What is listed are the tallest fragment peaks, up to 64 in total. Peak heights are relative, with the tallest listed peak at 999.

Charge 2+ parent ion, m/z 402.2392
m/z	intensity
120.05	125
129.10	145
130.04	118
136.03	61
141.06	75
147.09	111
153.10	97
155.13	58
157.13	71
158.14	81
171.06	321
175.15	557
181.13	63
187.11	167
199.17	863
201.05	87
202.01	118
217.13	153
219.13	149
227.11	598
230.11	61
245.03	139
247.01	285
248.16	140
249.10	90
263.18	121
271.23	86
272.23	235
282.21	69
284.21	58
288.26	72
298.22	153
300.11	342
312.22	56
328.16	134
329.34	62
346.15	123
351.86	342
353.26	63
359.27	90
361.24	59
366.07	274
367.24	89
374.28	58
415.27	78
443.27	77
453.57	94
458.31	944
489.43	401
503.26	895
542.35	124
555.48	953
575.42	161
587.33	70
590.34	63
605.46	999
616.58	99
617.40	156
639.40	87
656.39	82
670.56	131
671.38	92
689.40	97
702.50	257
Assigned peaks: y1 (147.09); y2 (248.16); y3 (361.24); y4 (458.31); y5 (605.46); y6 (702.50); y6++ (351.86); b2 (199.17); b3 (346.15); b4 (443.27); y5-H2O (587.33); b2-H2O (181.13); b3-H2O (328.16); b6-H2O (639.40); a2 (171.06); a4 (415.27); imm(F) (120.05)
Shortlist: {"TPFPITK": "very strong"}
Molecular formula: C39H62N8O10
Calculated mass: 802.4589 Da
Mass error: +6.2 ppm
Bond coverage: 6 of 6
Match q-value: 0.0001

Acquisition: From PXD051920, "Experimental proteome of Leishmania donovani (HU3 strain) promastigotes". In terms of species, the sample is from Leishmania donovani. Experimental condition: strain: HU3; material: promastigote cells; time: mid-logarithmic growth phase; medium: RPMI with 10% fetal bovine serum and hemin. Enzymatic digestion was performed using trypsin. The instrument in this experiment was LTQ Orbitrap Velos. The fragment scans are low resolution (about ±0.5 m/z).